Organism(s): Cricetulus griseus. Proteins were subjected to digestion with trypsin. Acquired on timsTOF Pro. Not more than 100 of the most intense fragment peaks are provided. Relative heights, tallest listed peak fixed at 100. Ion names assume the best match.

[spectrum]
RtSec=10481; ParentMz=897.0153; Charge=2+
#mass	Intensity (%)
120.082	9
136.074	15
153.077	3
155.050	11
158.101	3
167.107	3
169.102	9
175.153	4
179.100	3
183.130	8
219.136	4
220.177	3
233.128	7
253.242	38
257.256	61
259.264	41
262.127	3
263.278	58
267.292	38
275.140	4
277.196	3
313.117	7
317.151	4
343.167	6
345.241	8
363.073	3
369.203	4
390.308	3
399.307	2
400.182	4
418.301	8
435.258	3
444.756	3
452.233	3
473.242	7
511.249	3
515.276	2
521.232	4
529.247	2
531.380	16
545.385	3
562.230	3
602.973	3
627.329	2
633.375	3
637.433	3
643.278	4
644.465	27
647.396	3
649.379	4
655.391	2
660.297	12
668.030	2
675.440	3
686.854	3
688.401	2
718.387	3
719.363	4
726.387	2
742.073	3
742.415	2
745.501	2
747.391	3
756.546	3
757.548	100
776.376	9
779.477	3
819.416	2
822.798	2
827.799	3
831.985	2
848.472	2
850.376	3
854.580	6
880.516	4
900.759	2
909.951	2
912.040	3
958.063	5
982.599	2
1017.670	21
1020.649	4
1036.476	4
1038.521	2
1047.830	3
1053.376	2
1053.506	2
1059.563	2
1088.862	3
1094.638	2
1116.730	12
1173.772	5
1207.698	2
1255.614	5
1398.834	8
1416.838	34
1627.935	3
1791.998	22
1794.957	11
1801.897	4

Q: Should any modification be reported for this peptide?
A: Yes, it carries a TMTpro tag on the N-terminus.

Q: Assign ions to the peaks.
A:
y9+ 1036.476
b1+ 418.301
b2+ 531.380
b3+ 644.465
b4+ 757.548
b6+ 1017.670
b7+ 1116.730
b8+ 1173.772
b10+ 1416.838
b10-H2O+ 1398.834
a1+ 390.308
VGNE internal 400.182
PYVGNE internal 660.297
imm(Y) 136.074

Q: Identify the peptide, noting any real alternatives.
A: (tmtpro)-ILLLPYVGNELNM
ID confidence: very strong
Runners-up: none

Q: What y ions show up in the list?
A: y9.

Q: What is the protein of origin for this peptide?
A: Serpin B6 (LOC100760352, A0A8C2M7B0), residues 241 to 253 (not unique: other genes encoding it, 1).

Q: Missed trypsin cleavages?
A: Zero missed sites.